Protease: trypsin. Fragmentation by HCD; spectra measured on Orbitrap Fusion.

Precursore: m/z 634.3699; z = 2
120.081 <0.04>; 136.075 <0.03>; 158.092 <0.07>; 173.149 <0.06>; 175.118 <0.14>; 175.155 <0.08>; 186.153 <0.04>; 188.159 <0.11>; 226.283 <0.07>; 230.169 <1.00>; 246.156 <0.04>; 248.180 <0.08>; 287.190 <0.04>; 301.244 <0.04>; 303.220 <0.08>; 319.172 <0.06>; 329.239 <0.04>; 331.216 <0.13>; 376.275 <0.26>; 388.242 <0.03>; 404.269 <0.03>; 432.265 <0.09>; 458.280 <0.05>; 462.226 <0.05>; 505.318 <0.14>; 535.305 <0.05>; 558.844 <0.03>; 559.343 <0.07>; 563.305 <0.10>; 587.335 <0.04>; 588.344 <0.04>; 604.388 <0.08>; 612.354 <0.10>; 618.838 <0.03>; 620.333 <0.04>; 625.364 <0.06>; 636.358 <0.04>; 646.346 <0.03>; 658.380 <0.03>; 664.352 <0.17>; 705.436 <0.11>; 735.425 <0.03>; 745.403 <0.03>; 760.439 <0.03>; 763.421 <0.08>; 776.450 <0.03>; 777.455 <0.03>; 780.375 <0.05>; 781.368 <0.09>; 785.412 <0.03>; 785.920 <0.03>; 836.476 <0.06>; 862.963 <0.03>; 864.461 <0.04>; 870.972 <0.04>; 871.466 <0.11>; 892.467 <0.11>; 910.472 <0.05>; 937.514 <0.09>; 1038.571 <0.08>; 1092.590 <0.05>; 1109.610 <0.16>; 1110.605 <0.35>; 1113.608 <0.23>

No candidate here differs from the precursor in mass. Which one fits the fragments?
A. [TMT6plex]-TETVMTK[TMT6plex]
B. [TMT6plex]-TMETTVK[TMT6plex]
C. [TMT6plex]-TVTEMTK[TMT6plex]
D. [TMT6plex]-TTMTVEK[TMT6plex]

D, that is, [TMT6plex]-TTMTVEK[TMT6plex].

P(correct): 99%
What each peak is: 376.275 -> y1; 505.318 -> y2; 604.388 -> y3; 705.436 -> y4; 836.476 -> y5; 937.514 -> y6; 331.216 -> b1; 432.265 -> b2; 563.305 -> b3; 664.352 -> b4; 763.421 -> b5; 892.467 -> b6; 646.346 -> b4-H2O; 745.403 -> b5-H2O; 303.220 -> a1; 404.269 -> a2; 535.305 -> a3; 636.358 -> a4; 735.425 -> a5; 625.364 -> parent-H2O(2+); 230.169 -> cleaved tag